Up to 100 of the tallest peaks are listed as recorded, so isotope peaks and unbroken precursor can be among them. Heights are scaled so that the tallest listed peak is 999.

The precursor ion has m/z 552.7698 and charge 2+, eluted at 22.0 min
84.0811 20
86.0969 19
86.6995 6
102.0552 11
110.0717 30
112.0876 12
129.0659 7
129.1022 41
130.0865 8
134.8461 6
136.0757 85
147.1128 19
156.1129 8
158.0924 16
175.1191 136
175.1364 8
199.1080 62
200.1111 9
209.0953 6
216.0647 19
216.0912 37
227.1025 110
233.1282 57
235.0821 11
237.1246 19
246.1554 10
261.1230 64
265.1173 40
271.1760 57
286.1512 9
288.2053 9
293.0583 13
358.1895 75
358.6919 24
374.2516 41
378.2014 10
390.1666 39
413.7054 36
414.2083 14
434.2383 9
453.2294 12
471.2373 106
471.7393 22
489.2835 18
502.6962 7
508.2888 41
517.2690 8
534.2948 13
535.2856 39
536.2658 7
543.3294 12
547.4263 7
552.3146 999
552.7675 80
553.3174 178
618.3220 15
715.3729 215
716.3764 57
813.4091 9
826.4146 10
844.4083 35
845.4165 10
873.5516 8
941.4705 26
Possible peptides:
1) YPEPEDKAR, 99%
Modified residues: none
Elemental formula: C48H73N13O17
Theoretical neutral mass: 1103.5247 Da
Precursor mass error: +0.3 ppm
Matched intensity: 45%
Protein match: NAD-dependent malic enzyme, mitochondrial (Me2, Q99KE1)
Precursor neutral mass: 1103.525 Da
Order taken from the database: none
Assigned peaks:
- y1, 175.1191
- y2, 246.1554
- y3, 374.2516
- y4, 489.2835
- y5, 618.3220
- y6, 715.3729
- y6 2+, 358.1895
- y7, 844.4083
- y8, 941.4705
- y8 2+, 471.2373
- b2, 261.1230
- b3, 390.1666
- y1-NH3, 158.0924
- y7-H2O, 826.4146
- y7-H2O 2+, 413.7054
- a2, 233.1282
- prec 2+, 552.7675
- int PE-CO, 199.1080
- int PE, 227.1025
- imm. K-NH3, 84.0811
- imm. E, 102.0552
- imm. R-NH3, 112.0876
- imm. Y, 136.0757
- int PE-CO M+1, 200.1111
- y6 2+ M+1, 358.6919
- y7-H2O 2+ M+1, 414.2083
- y8 2+ M+1, 471.7393
- y6 M+1, 716.3764
- y7 M+1, 845.4165

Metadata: The sample is from Mus musculus. Sample details: strain: C57BL/6; material: jejunum enterocytes. Digestion of the proteins employed trypsin. Dissociation method: HCD.